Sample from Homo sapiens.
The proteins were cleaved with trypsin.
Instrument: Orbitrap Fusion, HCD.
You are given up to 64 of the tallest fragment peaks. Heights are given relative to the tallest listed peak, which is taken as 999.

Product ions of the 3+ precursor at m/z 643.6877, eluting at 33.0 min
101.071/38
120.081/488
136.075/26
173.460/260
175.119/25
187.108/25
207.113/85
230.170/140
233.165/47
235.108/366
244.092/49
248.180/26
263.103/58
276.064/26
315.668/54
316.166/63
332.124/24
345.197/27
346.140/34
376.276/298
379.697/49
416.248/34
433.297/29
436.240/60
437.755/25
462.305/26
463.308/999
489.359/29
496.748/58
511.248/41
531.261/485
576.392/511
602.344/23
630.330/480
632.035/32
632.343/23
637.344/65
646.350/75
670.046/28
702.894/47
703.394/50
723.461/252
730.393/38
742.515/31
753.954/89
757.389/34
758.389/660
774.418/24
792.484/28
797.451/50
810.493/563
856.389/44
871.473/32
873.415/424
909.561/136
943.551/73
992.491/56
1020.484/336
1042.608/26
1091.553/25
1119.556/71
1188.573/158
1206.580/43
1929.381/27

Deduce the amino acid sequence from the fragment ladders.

With m/z 643.6877 and charge 3+, the precursor has a neutral mass of 1928.041 Da.

y ladder as read from the C-terminus, with water plus a proton (19.018) as the base:
y1 376.276: +357.258 = K(+229.16)
y2 463.308: +87.032 = S
y3 576.392: +113.084 = L/I
y4 723.461: +147.069 = F
y5 810.493: +87.032 = S
y6 909.561: +99.068 = V
Step from the final y ion to the whole peptide (MH+): 1019.49 = an unassigned stretch

In the b series, reading runs from the N-terminus and begins at a proton (1.007):
b1 345.197: +344.190 = D with the terminal +229.16
b? 531.261: +186.064 = a gap consistent with W, or A + D, or E + G
b? 630.330: +99.069 = V
b? 758.389: +128.059 = Q
b? 873.415: +115.026 = possibly D
b? 1020.484: +147.069 = F
b? 1119.556: +99.072 = V
b? 1206.580: +87.024 = S

So far the sequence reads [+229.1629]-D[gap 186.064]VQ[gap 115.026]FVSFLSK[+229.1629], with masses in place of the unread parts. Read L as L or I.

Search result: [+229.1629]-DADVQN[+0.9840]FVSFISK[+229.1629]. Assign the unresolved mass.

Gap 186.064 -> AD (186.064)
Gap 115.026 -> N[+0.9840] (115.027)
Whole peptide: calculated 1928.030 Da, measured 1928.041.

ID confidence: near certain, 99%
Peak annotations: 463.31 y2, 758.39 b5, 810.49 y5, 576.39 y3, 120.08 imm F, 531.26 b3, 630.33 b4, 873.42 b6, 235.11 internal SF, 1020.48 b7, 376.28 y1, 723.46 y4, 1188.57 b9-H2O, 230.17 cleaved tag, 909.56 y6, 207.11 internal SF-CO, 1119.56 b8, 263.10 internal N[+0.9840]F, 992.49 a7, 244.09 internal QN[+0.9840], 856.39 b6-NH3, 1206.58 b9, 730.39 a5, 101.07 imm Q, 792.48 y5-H2O, 345.20 b1, 1091.55 a8, 187.11 internal VS